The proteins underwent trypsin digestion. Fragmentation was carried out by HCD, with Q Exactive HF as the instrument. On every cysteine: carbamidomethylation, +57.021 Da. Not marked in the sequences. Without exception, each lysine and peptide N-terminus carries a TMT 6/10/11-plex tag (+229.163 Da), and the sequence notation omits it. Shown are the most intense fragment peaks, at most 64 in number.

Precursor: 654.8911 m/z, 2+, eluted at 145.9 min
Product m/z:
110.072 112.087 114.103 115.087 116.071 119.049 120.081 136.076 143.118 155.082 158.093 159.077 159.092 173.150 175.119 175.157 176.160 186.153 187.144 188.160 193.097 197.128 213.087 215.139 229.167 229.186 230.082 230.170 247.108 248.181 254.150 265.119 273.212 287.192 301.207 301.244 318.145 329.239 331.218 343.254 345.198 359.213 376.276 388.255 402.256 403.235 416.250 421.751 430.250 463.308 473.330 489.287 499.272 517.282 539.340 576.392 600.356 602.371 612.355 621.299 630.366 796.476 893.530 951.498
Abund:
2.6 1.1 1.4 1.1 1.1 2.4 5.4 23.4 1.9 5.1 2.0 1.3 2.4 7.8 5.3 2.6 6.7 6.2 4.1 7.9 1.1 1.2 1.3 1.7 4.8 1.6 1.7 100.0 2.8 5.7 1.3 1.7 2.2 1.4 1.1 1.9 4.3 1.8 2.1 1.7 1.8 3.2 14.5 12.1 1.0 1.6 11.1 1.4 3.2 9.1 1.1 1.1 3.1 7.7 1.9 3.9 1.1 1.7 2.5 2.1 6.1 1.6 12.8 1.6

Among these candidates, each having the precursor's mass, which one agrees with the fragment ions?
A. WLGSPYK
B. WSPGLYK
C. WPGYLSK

C
Matches (b and y ions) = 4 for A, 4 for B and 6 for C.

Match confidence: 95%
Identified fragments:
ion	m/z
immonium Y	136.076
immonium W	159.092
tag ion	230.170
PGY internal	318.145
y1	376.276
a1	388.255
b1	416.250
y2	463.308
y3	576.392
y5	796.476
y6	893.530